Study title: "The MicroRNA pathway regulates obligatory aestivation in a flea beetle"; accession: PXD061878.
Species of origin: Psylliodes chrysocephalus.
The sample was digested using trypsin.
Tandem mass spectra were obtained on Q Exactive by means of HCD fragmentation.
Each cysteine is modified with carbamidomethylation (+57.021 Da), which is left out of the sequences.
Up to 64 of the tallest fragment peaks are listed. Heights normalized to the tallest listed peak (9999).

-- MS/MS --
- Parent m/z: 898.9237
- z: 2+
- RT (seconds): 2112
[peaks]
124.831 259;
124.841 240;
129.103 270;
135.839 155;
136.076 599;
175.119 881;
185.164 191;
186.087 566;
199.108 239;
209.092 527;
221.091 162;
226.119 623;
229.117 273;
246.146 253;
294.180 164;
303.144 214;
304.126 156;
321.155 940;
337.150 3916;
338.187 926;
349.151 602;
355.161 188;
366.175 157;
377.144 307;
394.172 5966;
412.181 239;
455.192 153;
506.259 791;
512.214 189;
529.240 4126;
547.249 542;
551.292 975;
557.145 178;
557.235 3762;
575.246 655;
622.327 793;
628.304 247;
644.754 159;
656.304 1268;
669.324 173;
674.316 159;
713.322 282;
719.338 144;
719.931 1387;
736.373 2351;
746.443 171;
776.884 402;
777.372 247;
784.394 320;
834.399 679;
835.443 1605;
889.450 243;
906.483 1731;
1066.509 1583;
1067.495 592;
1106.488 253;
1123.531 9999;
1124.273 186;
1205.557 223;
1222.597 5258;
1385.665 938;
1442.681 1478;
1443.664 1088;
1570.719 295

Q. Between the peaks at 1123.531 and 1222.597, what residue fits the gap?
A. The spacing comes out at 99.066. That corresponds to valine (V), residue mass 99.068.

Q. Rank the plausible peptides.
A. EPQGYVGCAVNANVYR
ID confidence: 99%
Also possible: n/a

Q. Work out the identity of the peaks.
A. 136.076 = imm Y, 175.119 = y1, 186.087 = internal-QG, 199.108 = a2, 209.092 = b2-H2O, 221.091 = internal-GY, 226.119 = internal-PQ, 321.155 = y2-NH3, 337.150 = b3-H2O, 338.187 = y2, 349.151 = internal-QGY, 355.161 = b3, 394.172 = b4-H2O, 412.181 = b4, 547.249 = a5, 551.292 = y4, 557.235 = b5-H2O, 575.246 = b5, 622.327 = y5, 656.304 = b6-H2O, 674.316 = b6, 713.322 = b7-H2O, 719.338 = y6-NH3, 736.373 = y6, 834.399 = y15^2+, 835.443 = y7, 889.450 = y8-NH3, 906.483 = y8, 1066.509 = y9, 1123.531 = y10, 1205.557 = y11-NH3, 1222.597 = y11, 1385.665 = y12, 1442.681 = y13

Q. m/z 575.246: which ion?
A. The peak at m/z 575.246 comes from b5, that is, the first 5 residues (EPQGY), charge 1+.

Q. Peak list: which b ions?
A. b3, b4, b5 and b6.

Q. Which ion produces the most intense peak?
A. Identity of m/z 1123.531: y10 - the last 10 residues (GCAVNANVYR), charge 1+.

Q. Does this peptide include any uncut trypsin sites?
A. None were missed.